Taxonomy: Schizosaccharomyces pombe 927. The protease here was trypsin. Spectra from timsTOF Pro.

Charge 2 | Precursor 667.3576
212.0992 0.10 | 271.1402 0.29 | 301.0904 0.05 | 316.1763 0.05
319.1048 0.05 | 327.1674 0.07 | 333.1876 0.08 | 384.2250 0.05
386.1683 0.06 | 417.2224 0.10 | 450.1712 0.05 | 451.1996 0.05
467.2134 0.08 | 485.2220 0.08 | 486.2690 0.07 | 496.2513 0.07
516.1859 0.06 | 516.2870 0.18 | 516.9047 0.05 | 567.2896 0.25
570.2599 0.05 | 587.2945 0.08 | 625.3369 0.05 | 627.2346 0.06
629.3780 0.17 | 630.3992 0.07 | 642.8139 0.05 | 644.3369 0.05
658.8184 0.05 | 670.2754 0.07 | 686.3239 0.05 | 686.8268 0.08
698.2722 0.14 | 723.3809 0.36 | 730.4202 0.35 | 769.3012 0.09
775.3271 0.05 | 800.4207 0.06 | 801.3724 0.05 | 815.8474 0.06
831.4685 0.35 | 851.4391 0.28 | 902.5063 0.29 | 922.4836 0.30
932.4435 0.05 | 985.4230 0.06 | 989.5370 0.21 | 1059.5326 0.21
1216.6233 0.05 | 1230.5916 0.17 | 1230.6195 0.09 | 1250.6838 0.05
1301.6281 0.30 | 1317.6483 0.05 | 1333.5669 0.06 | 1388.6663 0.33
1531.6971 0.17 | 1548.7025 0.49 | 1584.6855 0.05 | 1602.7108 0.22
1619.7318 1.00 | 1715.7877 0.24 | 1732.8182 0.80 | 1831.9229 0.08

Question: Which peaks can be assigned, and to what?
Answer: 327.1674 (b4-H2O), 417.2224 (y3), 486.2690 (y9-H2O++), 516.2870 (y4), 629.3780 (y5), 730.4202 (y6), 800.4207 (b9-H2O), 831.4685 (y7), 902.5063 (y8), 989.5370 (y9), 1216.6233 (y12-H2O)

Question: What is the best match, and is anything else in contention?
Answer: VGSTSATTLVQNR (99%)

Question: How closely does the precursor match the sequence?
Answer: The theoretical m/z is 667.3571, which gives an error of +0.7 ppm.

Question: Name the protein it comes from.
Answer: Phosphatidylserine decarboxylase proenzyme 3 (psd3, O14111), residues 645 to 657.